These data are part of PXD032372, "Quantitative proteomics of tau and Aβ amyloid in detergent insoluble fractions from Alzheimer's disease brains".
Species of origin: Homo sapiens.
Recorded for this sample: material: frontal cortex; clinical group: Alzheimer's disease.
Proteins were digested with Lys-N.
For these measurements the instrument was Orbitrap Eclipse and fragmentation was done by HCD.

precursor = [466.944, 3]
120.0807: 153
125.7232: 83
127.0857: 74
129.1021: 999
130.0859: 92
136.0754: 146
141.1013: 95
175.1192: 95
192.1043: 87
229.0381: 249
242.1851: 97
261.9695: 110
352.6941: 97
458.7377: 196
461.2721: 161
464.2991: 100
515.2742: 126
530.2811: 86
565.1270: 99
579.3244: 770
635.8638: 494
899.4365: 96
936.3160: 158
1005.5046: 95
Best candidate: KIKIPDRFPER 0.99
Modified residues: none | Molecular formula: C64H107N19O16 | Calculated mass: 1397.8143 Da | Share of listed intensity explained: 50% | Source protein: BTB/POZ domain-containing protein KCTD16 (KCTD16, Q68DU8) | Protein positions: 404-414 | Observed mass: 1397.810 Da
Fragment ions: y9^2+ = 579.3244; y10^2+ = 635.8638; y7^2+ = 458.7377; precursor-NH3^3+ = 461.2721; immonium F = 120.0807; y8^2+ = 515.2742; y5^2+ = 352.6941; b2 = 242.1851; y7-NH3 = 899.4365; y1 = 175.1192; y3-H2O^2+ = 192.1043